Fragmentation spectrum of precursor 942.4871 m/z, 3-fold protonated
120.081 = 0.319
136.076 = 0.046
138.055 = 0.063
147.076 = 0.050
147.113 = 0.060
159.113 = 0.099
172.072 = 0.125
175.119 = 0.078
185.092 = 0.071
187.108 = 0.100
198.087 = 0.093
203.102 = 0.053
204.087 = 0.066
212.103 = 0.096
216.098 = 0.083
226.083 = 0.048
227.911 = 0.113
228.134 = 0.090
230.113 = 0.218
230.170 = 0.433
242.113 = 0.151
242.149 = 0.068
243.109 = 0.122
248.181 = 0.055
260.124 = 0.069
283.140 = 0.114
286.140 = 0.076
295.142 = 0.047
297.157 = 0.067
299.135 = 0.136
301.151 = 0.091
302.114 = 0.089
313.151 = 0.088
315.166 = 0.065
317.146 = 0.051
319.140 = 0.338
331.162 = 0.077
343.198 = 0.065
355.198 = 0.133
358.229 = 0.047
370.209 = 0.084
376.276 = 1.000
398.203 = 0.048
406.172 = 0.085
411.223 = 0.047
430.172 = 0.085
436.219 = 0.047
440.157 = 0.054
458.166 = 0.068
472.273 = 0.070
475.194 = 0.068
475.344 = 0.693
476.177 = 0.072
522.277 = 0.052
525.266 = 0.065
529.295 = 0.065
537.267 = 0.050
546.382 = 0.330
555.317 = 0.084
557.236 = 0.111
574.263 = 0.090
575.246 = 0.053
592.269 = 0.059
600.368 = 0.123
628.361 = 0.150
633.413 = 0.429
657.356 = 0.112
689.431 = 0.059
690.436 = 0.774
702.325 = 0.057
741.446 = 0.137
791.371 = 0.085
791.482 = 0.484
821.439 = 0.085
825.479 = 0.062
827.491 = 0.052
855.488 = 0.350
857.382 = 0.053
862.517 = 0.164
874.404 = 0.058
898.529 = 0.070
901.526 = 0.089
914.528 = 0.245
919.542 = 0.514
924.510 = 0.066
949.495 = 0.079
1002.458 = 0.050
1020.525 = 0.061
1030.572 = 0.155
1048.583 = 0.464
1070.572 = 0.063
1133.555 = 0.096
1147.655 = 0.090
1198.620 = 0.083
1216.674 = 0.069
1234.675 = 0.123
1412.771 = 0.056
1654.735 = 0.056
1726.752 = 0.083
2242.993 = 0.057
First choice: NGFSSVQATQLQTTQSVEGATGSAVK(tmt)
Estimated probability: 0.99
Precursor mass error: -0.4 ppm
Matched intensity: 70%
Backbone bonds with an ion: 17 of 25
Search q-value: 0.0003
Protein's organism: Homo sapiens
Residues the ladder does not order: N1-G2, S5-V6, Q7-A8, T9-L11, Q12-Q15
Assignments:
| m/z | ion |
|---|---|
| 376.276 | y1 +K(tmt) |
| 475.344 | y2 +V |
| 546.382 | y3 +A |
| 633.413 | y4 +S |
| 690.436 | y5 +G |
| 791.482 | y6 +T |
| 862.517 | y7 +A |
| 919.542 | y8 +G |
| 1048.583 | y9 +E |
| 1147.655 | y10 +V |
| 1234.675 | y11 +S |
| 172.072 | b2 +NG |
| 319.140 | b3 +F |
| 406.172 | b4 +S |
| 592.269 | b6 +SV |
| 791.371 | b8 +QA |
| 1133.555 | b11 +TQL |
| 901.526 | y8-H2O |
| 1030.572 | y9-H2O |
| 1216.674 | y11-H2O |
| 302.114 | b3-NH3 |
| 475.194 | b5-H2O |
| 476.177 | b5-NH3 |
| 574.263 | b6-H2O |
| 575.246 | b6-NH3 |
| 702.325 | b7-H2O |
| 874.404 | b9-H2O |
| 1002.458 | b10-H2O |
| 159.113 | int(SV-CO) |
| 185.092 | int(TT-H2O) |
| 187.108 | int(SV) |
| 198.087 | int(QS-H2O) |
| 203.102 | int(TT) |
| 212.103 | int(TQ-H2O) |
| 216.098 | int(QS) |
| 228.134 | int(VQ) |
| 230.113 | int(TQ) |
| 242.149 | int(QL) |
| 283.140 | int(QAT-H2O) |
| 286.140 | int(VEG) |
| 297.157 | int(SVQ-H2O) |
| 299.135 | int(TQS-H2O) |
| 301.151 | int(QAT) |
| 313.151 | int(QTT-H2O) |
| 315.166 | int(SVQ) |
| 317.146 | int(TQS) |
| 331.162 | int(QTT) |
| 343.198 | int(TQL) |
| 370.209 | int(QLQ) |
| 120.081 | imm. F |
| 230.170 | cleaved tag |

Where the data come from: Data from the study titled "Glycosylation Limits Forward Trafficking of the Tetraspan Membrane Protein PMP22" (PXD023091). The sample was obtained from Homo sapiens. Sample details: strain: HEK293; material: cell lysate; treatment: anti-myc co-immunoprecipitation (PMP22 bait); extract: anti-myc immunoprecipitate; method: TMT 6-plex, MudPIT LC-MS/MS. For digestion, trypsin was used. Spectra were acquired by HCD fragmentation.